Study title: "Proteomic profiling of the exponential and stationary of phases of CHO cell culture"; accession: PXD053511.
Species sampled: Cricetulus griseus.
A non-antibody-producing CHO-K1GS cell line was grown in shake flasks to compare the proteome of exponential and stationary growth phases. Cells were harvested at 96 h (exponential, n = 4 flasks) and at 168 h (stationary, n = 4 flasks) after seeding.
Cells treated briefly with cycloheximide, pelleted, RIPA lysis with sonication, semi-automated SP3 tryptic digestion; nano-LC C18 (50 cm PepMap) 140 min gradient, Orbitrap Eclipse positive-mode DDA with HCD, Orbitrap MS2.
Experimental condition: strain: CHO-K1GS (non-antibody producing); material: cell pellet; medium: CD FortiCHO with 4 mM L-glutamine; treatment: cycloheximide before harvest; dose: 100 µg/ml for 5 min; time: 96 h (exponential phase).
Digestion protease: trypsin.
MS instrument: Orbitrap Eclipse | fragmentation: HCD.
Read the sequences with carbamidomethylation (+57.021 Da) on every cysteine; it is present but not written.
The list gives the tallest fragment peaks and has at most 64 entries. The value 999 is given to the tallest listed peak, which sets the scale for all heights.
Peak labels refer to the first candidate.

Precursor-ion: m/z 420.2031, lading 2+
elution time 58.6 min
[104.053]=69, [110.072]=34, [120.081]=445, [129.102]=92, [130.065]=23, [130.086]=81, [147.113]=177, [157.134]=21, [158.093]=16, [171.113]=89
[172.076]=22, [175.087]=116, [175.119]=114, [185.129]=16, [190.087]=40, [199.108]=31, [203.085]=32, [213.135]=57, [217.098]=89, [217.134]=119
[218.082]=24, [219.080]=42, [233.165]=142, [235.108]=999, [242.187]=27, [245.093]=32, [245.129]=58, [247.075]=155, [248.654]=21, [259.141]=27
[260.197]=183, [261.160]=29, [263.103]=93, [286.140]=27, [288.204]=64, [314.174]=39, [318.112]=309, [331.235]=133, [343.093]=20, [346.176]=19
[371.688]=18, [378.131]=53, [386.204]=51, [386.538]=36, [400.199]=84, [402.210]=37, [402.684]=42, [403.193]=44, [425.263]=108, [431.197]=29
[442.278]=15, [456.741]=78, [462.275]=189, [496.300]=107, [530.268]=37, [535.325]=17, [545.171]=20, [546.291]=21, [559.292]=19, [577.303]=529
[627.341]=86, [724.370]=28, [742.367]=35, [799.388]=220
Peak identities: 147.113 = y1 +K, 260.197 = y2 +L, 331.235 = y3 +A, 462.275 = y4 +M, 577.303 = y5 +D, 724.370 = y6 +F, 263.103 = b2 +DF, 378.131 = b3 +D, 129.102 = y1-H2O, 130.086 = y1-NH3, 242.187 = y2-H2O, 559.292 = y5-H2O, 245.093 = b2-H2O, 235.108 = a2, 157.134 = AL-CO internal, 185.129 = AL internal, 203.085 = MA internal, 219.080 = DM-CO internal, 247.075 = DM internal, 318.112 = DMA internal, 431.197 = DMAL internal, 104.053 = immonium M, 120.081 = immonium F
Leading candidate: DFDMALK
Confidence: 99%
Formula: C37H58N8O12S
Theoretical neutral mass: 838.3895 Da
Mass error: +2.6 ppm
Intensity explained: 62%
Probably co-isolated: TPFLGDMAHIR [z=3] - 175.119 = y1, 199.108 = b2, 288.204 = y2, 346.176 = b3, 425.263 = y3, 496.300 = y4, 627.341 = y5, 742.367 = y6, 799.388 = y7